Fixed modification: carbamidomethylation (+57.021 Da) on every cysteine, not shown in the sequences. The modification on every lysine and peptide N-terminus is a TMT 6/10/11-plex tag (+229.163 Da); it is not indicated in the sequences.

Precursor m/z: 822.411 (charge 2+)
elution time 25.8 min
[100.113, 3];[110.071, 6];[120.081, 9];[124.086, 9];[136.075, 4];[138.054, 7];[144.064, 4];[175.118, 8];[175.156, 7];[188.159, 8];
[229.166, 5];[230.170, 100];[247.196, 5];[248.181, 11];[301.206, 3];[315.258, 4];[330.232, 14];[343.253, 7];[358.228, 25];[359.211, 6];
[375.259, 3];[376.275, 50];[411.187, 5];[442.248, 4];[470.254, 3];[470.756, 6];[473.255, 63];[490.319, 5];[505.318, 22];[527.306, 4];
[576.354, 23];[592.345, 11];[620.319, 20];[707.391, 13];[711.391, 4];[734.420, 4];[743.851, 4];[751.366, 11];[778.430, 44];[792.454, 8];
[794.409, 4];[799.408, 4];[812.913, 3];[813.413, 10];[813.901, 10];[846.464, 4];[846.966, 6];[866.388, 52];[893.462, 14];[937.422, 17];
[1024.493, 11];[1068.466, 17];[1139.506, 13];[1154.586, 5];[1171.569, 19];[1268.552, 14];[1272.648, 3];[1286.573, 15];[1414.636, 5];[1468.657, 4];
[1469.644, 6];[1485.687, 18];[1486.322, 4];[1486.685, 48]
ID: QDFMDAMAEK - 99%
PTMs: only the fixed ones; Molecular formula: C65[13C]8H116N14[15N]2O22S2; Matched intensity: 66%; Bonds covered: 9 of 9; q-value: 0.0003; Taxon: Gallus gallus; Measured neutral mass: 1642.807 Da
Peak identities:
| m/z | ion |
|---|---|
| 120.081 | immonium F |
| 230.170 | tag ion |
| 330.232 | a1 |
| 358.228 | b1 |
| 376.275 | y1 |
| 473.255 | b2 |
| 505.318 | y2 |
| 576.354 | y3 |
| 620.319 | b3 |
| 707.391 | y4 |
| 751.366 | b4 |
| 778.430 | y5 |
| 813.413 | parent-18^2 |
| 813.901 | parent-17^2 |
| 866.388 | b5 |
| 893.462 | y6 |
| 937.422 | b6 |
| 1024.493 | y7 |
| 1068.466 | b7 |
| 1139.506 | b8 |
| 1171.569 | y8 |
| 1268.552 | b9 |

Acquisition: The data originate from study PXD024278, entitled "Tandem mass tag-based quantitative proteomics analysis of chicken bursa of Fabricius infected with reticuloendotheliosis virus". This one is from Gallus gallus. The study examines how reticuloendotheliosis virus infection changes the proteome of the chicken bursa of Fabricius over time. Uninfected control chickens were compared with chickens 7, 14, 21 and 28 days after intraperitoneal infection, three chickens per group, using TMT labelling with all groups pooled in each multiplexed set. Experimental condition: strain: specific-pathogen-free chicken; material: bursa of Fabricius; fraction: 8. Enzyme: trypsin. Mass spectrometer Q Exactive Plus, fragmentation HCD.